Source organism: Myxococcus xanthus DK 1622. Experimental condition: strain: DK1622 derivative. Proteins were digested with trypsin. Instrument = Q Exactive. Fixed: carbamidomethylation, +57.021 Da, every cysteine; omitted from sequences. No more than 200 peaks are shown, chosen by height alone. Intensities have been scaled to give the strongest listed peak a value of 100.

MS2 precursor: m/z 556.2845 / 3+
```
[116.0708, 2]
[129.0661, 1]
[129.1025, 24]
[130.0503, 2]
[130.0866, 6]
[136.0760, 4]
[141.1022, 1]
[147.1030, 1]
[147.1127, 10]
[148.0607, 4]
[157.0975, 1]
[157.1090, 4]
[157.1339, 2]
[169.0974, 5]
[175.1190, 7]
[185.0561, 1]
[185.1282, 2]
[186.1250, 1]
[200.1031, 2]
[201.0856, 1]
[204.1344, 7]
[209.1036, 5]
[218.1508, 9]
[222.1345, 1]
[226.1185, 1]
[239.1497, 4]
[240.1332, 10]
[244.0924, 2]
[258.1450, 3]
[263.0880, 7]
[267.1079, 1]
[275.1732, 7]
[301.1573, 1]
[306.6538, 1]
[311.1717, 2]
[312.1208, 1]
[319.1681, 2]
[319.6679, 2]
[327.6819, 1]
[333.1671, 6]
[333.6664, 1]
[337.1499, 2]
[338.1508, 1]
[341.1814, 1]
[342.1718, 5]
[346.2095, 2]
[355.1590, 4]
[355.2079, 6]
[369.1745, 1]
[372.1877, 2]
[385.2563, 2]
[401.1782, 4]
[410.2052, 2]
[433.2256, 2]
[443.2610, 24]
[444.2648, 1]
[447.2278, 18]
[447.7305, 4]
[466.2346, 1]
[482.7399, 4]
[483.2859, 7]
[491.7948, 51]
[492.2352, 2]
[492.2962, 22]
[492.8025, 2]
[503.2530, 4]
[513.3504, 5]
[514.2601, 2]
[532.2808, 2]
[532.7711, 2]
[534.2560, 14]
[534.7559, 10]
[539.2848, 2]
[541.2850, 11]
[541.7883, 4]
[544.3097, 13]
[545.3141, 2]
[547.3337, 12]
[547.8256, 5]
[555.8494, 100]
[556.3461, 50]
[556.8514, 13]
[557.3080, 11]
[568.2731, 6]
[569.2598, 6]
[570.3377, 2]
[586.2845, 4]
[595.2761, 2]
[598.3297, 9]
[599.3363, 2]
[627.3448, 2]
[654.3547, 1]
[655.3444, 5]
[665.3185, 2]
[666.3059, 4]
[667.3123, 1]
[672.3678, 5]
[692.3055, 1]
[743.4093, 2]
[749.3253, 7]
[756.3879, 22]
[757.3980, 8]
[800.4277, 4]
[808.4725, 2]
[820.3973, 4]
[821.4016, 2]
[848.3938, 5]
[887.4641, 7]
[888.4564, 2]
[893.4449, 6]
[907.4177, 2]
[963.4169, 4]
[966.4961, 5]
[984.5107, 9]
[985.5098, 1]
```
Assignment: QKEEAPPSGAQTPAAGK (0.99)
Modifications: none
Molecular formula: C70H115N21O26
Calculated monoisotopic mass: 1665.8322 Da
Error: -0.3 ppm
Share of listed intensity explained: 30%
Bonds covered: 12 of 16
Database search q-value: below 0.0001
Neutral mass: 1665.832 Da
Order not fixed by the main ion series: Q1-A5
What each peak is: 147.11 = y1+, 204.13 = y2+, 275.17 = y3+, 346.21 = y4+, 443.26 = y5+, 222.13 = y5++, 544.31 = y6+, 672.37 = y7+, 743.41 = y8+, 800.43 = y9+, 887.46 = y10+, 984.51 = y11+, 541.29 = y12++, 586.28 = b5+, 342.17 = b6++, 129.10 = y1-H2O+, 130.09 = y1-NH3+, 186.13 = y2-H2O+, 258.15 = y3-NH3+, 654.35 = y7-H2O+, 655.34 = y7-NH3+, 327.68 = y7-H2O++, 966.50 = y11-H2O+, 532.28 = y12-H2O++, 532.77 = y12-NH3++, 239.15 = b2-H2O+, 240.13 = b2-NH3+, 369.17 = b3-NH3+, 568.27 = b5-H2O+, 569.26 = b5-NH3+, 666.31 = b6-NH3+, 333.17 = b6-H2O++, 907.42 = b9-NH3+, 200.10 = internal-AAG, 341.18 = internal-TPAA, 410.21 = internal-PPSGA, 333.67 = b6-H2O++ 13C, 444.26 = y5+ 13C, 541.79 = y12++ 13C, 545.31 = y6+ 13C, 667.31 = b6-NH3+ 13C, 985.51 = y11+ 13C